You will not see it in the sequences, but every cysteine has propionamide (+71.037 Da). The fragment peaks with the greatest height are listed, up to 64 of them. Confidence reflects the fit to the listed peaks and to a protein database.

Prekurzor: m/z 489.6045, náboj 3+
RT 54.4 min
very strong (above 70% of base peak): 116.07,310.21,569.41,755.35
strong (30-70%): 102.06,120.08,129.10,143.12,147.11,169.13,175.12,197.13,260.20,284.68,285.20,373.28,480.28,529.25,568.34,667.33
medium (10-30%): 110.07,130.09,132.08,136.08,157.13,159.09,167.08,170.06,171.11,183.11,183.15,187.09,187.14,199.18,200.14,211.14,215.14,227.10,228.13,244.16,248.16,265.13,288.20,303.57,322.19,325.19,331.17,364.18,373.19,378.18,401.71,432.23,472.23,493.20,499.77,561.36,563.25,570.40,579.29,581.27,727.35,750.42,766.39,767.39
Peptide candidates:
1. AWRDPEE(+14.02)PVLLK (prob. 90%)
Modified residues: methylation on E7; Chemical formula: C68H107N17O19; Precursor error: -0.8 ppm; Share of listed intensity explained: 33%; Cleavages seen: 6 of 11; Precursor neutral mass: 1465.792 Da
Matched peaks:
y1	147.11
y2	260.20
y3	373.28
y3++	187.14
y5++	285.20
b4	529.25
b4++	265.13
b6	755.35
b6++	378.18
y1-H2O	129.10
y1-NH3	130.09
a6	727.35
internal-PVL	310.21
imm(E)	102.06
imm(W)	159.09

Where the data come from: Species of origin: Bos taurus. Conditions of this sample: strain: German Holstein; material: kidney cortex and medulla; medium: total mixed ration, 15% crude protein. Proteolysis was carried out with trypsin. MS/MS acquired on Q Exactive HF.